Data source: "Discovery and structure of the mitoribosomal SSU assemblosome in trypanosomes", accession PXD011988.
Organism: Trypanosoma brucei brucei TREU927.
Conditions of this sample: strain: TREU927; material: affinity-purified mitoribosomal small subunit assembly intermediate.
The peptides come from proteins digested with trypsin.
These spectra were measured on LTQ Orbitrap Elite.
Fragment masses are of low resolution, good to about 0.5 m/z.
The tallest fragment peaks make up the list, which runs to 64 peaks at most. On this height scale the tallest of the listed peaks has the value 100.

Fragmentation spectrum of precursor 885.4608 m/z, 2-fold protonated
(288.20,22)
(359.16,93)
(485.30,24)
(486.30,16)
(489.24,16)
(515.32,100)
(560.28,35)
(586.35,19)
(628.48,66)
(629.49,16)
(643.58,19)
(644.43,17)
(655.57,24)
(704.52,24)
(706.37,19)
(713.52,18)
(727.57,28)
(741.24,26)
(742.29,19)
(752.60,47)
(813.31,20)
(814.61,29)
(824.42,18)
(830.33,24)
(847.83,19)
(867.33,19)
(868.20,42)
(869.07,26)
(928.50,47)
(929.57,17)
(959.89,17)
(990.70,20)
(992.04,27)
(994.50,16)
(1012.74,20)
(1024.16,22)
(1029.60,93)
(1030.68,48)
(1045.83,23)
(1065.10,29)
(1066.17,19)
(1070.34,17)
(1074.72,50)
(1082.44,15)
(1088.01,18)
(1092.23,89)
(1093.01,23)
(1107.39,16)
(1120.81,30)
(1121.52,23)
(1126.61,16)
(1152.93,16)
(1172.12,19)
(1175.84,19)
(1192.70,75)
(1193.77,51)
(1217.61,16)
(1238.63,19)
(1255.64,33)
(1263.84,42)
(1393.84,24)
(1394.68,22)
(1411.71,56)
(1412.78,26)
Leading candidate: EDVYAYTNSVLGVALR (prob. 99%)
PTMs: none | Chemical formula: C79H124N20O26 | Bond coverage: 10 of 15 | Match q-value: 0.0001 | Protein's organism: Trypanosoma brucei | Neutral mass: 1768.907 Da | Residues the ladder does not order: E1-Y4, G12-V13, L15-R16
Marked peaks:
- y2, 288.20
- y3, 359.16
- b4-H2O, 489.24
- y5, 515.32
- b5-H2O, 560.28
- y6, 628.48
- y6 isotope, 629.49
- y7, 727.57
- b6, 741.24
- y8, 814.61
- b7-H2O, 824.42
- y9, 928.50
- y9 isotope, 929.57
- y10, 1029.60
- y10 isotope, 1030.68
- y11, 1192.70
- y11 isotope, 1193.77
- b11-NH3, 1238.63
- b11, 1255.64
- y12, 1263.84
- b13, 1411.71
- b13 isotope, 1412.78